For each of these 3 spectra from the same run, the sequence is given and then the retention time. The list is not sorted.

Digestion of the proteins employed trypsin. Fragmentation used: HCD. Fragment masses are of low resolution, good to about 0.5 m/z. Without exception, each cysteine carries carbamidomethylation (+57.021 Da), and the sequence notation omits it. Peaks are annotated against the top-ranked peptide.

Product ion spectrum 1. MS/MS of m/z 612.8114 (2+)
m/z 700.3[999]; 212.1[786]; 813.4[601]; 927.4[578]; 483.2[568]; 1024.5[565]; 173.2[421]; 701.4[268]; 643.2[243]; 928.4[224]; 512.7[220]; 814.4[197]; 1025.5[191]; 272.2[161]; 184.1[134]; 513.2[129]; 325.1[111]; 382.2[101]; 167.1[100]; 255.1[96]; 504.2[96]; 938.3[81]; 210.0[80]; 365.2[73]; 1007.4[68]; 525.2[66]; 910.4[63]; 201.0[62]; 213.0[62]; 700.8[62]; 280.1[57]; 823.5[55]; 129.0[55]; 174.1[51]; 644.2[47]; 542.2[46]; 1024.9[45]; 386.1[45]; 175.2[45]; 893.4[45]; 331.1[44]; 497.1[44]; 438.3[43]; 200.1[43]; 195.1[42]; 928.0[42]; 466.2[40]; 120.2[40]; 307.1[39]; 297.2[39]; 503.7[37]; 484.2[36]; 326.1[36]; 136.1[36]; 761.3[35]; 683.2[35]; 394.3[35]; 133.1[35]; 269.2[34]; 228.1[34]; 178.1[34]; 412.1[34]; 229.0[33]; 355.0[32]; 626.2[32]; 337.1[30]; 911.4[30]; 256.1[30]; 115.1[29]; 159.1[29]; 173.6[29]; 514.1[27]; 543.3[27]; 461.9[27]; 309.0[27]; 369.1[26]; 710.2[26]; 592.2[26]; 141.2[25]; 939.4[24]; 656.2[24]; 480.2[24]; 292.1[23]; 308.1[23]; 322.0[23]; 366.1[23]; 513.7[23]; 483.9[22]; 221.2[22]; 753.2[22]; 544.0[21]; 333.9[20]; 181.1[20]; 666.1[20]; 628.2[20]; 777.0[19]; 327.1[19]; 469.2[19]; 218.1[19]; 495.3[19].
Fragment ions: a2+ = 173.2 | y1+ = 175.2 | b2-NH3+ = 184.1 | b2+ = 201.0 | y2-NH3+ = 255.1 | y2+ = 272.2 | b3-H2O+ = 280.1 | y3-NH3+ = 369.1 | y3+ = 386.1 | b4-H2O+ = 394.3 | y4+ = 483.2 | y9++ = 512.7 | b5+ = 525.2 | y5+ = 643.2 | y5+ isotope = 644.2 | y6+ = 700.3 | y7+ = 813.4 | y7+ isotope = 814.4 | y8-NH3+ = 910.4 | y8-NH3+ isotope = 911.4 | y8+ = 927.4 | y9+ = 1024.5
Top hit: SLPNLGCPNPR (99%)
Retention time: 42.0 min

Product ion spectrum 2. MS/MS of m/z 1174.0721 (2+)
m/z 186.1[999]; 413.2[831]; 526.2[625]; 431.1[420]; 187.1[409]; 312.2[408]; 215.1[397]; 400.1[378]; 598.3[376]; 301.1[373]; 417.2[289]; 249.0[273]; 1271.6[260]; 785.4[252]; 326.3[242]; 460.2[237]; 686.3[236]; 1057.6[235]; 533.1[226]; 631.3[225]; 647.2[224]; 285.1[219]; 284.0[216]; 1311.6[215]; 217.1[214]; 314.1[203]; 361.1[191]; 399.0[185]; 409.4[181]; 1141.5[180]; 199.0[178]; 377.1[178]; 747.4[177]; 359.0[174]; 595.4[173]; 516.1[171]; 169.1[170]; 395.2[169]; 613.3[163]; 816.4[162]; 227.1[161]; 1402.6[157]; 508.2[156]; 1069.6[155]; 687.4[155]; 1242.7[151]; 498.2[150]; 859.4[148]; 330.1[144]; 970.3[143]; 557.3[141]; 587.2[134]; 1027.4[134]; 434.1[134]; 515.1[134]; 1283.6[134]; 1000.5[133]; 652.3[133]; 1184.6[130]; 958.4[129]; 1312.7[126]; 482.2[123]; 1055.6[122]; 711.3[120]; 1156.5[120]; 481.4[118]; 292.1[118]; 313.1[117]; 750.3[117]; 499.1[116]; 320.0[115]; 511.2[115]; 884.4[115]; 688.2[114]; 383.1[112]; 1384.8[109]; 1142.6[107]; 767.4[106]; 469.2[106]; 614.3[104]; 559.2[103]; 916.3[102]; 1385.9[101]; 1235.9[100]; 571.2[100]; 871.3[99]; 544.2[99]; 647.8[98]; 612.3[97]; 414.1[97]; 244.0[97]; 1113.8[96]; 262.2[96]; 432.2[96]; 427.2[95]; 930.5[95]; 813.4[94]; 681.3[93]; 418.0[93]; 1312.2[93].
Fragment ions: b2-H2O+ = 199.0 | b2+ = 217.1 | y2+ = 249.0 | b3-H2O+ = 312.2 | b3+ = 330.1 | y3-H2O+ = 359.0 | y3+ = 377.1 | b4-H2O+ = 413.2 | b4-H2O+ isotope = 414.1 | b4+ = 431.1 | b4+ isotope = 432.2 | y4+ = 434.1 | y5-H2O+ = 515.1 | y5-NH3+ = 516.1 | b5-H2O+ = 526.2 | y5+ = 533.1 | b5+ = 544.2 | b6-H2O+ = 613.3 | b6+ = 631.3 | y7+ = 747.4 | b8+ = 816.4 | b11+ = 1141.5 | b11+ isotope = 1142.6 | b12+ = 1242.7 | b13+ = 1402.6
Top hit: DTLTISGKPEVTCVVVDVGQDD (99%)
Retention time: 65.2 min

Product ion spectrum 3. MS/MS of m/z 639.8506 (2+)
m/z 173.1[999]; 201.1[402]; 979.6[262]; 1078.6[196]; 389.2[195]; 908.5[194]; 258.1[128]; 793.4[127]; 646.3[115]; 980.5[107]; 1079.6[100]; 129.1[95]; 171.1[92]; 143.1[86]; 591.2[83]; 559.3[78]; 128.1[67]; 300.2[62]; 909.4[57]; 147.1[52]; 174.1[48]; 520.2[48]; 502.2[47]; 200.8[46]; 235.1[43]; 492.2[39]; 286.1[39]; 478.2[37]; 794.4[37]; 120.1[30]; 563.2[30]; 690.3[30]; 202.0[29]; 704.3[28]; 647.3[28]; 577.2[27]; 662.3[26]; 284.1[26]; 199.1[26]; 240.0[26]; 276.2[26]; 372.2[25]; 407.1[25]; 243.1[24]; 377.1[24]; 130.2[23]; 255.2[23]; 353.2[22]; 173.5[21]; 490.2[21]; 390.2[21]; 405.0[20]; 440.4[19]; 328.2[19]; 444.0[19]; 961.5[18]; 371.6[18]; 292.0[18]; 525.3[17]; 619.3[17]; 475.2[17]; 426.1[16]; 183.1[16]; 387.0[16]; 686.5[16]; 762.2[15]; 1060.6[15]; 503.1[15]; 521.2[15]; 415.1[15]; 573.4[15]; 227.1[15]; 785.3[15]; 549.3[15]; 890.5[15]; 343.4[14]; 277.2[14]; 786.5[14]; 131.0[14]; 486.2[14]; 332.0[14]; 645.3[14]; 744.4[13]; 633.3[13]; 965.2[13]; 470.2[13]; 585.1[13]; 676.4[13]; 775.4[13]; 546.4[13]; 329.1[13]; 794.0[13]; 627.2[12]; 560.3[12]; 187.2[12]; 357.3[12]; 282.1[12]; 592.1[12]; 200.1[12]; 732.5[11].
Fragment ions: imm F = 120.1 | y1-H2O+ = 129.1 | y1+ = 147.1 | a2+ = 173.1 | b2+ = 201.1 | y2-H2O+ = 258.1 | y2+ = 276.2 | b3+ = 300.2 | b4-H2O+ = 353.2 | y3-NH3+ = 372.2 | y3+ = 389.2 | y3+ isotope = 390.2 | y9++ = 490.2 | y4+ = 502.2 | y4+ isotope = 503.1 | y5+ = 559.3 | y5+ isotope = 560.3 | y6+ = 646.3 | y6+ isotope = 647.3 | y7+ = 793.4 | y8+ = 908.5 | y8+ isotope = 909.4 | y9+ = 979.6 | y9+ isotope = 980.5 | y10+ = 1078.6 | y10+ isotope = 1079.6
Top hit: TVVADFSGLLEK (99%)
Retention time: 68.8 min